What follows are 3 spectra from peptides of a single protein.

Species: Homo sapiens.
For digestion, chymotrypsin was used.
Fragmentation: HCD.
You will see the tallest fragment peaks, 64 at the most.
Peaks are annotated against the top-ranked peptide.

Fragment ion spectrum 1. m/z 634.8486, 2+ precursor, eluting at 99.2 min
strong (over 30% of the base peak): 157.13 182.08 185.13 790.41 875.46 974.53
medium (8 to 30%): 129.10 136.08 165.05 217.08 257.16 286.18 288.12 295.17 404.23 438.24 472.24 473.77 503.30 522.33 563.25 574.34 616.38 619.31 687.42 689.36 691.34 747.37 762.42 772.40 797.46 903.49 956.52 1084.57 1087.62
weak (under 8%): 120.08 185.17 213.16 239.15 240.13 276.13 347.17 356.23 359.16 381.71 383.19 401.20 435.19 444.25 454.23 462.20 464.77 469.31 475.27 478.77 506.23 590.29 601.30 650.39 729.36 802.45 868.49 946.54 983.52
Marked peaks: 182.08: y1 | 295.17: y2 | 522.33: y4 | 650.39: y5 | 797.46: y6 | 868.49: y7 | 983.52: y8 | 1084.57: y9 | 185.13: b2 | 286.18: b3 | 401.20: b4 | 472.24: b5 | 619.31: b6 | 747.37: b7 | 875.46: b8 | 438.24: b8^2 | 974.53: b9 | 1087.62: b10 | 383.19: b4-H2O | 454.23: b5-H2O | 601.30: b6-H2O | 729.36: b7-H2O | 956.52: b9-H2O | 478.77: b9-H2O^2 | 157.13: a2 | 444.25: a5 | 946.54: a9 | 185.17: int. VI-CO | 213.16: int. VI | 217.08: int. TD | 257.16: int. QK | 276.13: int. FQ | 288.12: int. TDA | 347.17: int. AFQ | 356.23: int. QKV | 404.23: int. FQK | 435.19: int. TDAF | 462.20: int. DAFQ | 469.31: int. QKVI | 475.27: int. AFQK | 503.30: int. FQKV | 120.08: F immonium | 136.08: Y immonium
Candidate sequences:
* AITDAFQKVIY (confidence 99%)

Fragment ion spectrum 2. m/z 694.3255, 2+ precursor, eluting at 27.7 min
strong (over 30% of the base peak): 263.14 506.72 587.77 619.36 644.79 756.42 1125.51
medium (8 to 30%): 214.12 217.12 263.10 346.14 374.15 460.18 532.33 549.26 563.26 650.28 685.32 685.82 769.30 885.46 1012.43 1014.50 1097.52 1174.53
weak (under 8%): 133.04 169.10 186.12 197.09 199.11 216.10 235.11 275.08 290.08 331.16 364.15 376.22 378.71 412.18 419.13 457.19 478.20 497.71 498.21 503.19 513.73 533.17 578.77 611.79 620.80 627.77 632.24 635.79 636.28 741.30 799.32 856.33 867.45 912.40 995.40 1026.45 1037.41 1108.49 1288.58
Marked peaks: 263.14: y2 | 376.22: y3 | 532.33: y4 | 619.36: y5 | 756.42: y6 | 378.71: y6^2 | 885.46: y7 | 1014.50: y8 | 1174.53: y9 | 587.77: y9^2 | 1288.58: y10 | 644.79: y10^2 | 214.12: b2 | 374.15: b3 | 503.19: b4 | 632.24: b5 | 769.30: b6 | 856.33: b7 | 1012.43: b8 | 506.72: b8^2 | 1125.51: b9 | 563.26: b9^2 | 611.79: b10^2 | 867.45: y7-H2O | 578.77: y9-H2O^2 | 635.79: y10-H2O^2 | 636.28: y10-NH3^2 | 197.09: b2-NH3 | 995.40: b8-NH3 | 497.71: b8-H2O^2 | 498.21: b8-NH3^2 | 1108.49: b9-NH3 | 186.12: a2 | 741.30: a6 | 1097.52: a9 | 685.32: precursor-H2O^2 | 685.82: precursor-NH3^2 | 275.08: int. NC(cam) | 290.08: int. C(cam)E | 419.13: int. C(cam)EE | 533.17: int. NC(cam)EE | 133.04: C(cam) immonium
Candidate sequences:
* VNC(cam)EEHSRIPF (confidence 99%)

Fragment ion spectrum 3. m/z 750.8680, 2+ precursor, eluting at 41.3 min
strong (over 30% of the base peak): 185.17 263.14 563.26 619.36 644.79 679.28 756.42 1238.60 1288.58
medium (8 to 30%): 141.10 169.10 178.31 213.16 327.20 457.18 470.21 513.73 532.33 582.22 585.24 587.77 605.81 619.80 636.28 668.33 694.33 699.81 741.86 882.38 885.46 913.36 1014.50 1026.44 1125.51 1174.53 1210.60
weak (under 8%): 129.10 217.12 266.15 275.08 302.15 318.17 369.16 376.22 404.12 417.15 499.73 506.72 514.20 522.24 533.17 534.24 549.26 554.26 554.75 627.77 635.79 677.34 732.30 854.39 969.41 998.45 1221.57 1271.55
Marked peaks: 263.14: y2 | 376.22: y3 | 532.33: y4 | 619.36: y5 | 756.42: y6 | 885.46: y7 | 1014.50: y8 | 1174.53: y9 | 587.77: y9^2 | 1288.58: y10 | 644.79: y10^2 | 694.33: y11^2 | 213.16: b2 | 327.20: b3 | 882.38: b7 | 969.41: b8 | 1125.51: b9 | 563.26: b9^2 | 1238.60: b10 | 619.80: b10^2 | 668.33: b11^2 | 1271.55: y10-NH3 | 635.79: y10-H2O^2 | 636.28: y10-NH3^2 | 470.21: b4-NH3 | 554.26: b9-H2O^2 | 554.75: b9-NH3^2 | 1221.57: b10-NH3 | 185.17: a2 | 854.39: a7 | 1210.60: a10 | 741.86: precursor-H2O^2 | 275.08: int. NC(cam) | 404.12: int. NC(cam)E | 533.17: int. NC(cam)EE
Candidate sequences:
* LVNC(cam)EEHSRIPF (confidence 99%)

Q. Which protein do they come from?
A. Collagen alpha-1(XV) chain (COL15A1, P39059).

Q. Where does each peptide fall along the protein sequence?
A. AITDAFQKVIY (109-119), LVNCEEHSRIPF (176-187), VNCEEHSRIPF (177-187).

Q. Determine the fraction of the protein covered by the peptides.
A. 23 of its 1388 residues (2%).